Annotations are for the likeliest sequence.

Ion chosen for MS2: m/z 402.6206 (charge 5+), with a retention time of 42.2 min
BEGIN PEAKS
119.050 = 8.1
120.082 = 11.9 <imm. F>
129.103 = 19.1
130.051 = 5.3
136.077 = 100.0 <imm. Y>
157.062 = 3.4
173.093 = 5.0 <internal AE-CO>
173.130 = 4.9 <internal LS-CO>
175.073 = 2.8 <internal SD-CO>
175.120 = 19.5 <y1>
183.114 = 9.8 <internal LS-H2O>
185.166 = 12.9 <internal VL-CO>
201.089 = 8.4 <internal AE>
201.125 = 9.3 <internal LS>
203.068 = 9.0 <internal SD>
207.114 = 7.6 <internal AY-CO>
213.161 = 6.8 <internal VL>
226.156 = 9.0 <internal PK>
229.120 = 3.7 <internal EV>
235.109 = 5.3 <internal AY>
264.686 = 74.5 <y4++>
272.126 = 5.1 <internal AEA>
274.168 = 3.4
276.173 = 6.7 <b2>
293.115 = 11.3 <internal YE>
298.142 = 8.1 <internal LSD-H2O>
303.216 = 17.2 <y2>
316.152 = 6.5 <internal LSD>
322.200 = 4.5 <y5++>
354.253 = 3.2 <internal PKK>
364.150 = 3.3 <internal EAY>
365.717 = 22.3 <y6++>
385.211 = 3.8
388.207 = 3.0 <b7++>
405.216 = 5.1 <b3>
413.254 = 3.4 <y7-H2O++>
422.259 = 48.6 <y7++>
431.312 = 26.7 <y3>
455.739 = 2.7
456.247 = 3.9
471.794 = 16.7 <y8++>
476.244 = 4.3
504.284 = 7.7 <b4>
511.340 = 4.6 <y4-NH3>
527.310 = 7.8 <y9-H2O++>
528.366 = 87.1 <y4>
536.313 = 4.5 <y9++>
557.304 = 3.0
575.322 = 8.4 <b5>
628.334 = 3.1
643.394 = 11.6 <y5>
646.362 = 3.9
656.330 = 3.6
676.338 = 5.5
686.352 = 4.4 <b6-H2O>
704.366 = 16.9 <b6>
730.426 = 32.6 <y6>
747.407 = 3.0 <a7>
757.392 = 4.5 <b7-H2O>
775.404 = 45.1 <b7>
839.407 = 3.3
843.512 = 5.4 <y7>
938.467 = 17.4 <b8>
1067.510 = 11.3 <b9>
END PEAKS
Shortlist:
  FKEVAEAYEVLSDPKKR, very strong
Mods: none
Monoisotopic mass: 2008.0629 Da
Bonds covered: 15 of 16
Protein: DnaJ homolog subfamily B member 4 (DNAJB4, Q9UDY4)
Location: 45-61
Taxon: Homo sapiens
Residues whose order the peaks leave open: F1-K2

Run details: Sample source (organism): Homo sapiens. The sample was digested using trypsin. Tandem mass spectra were obtained by HCD.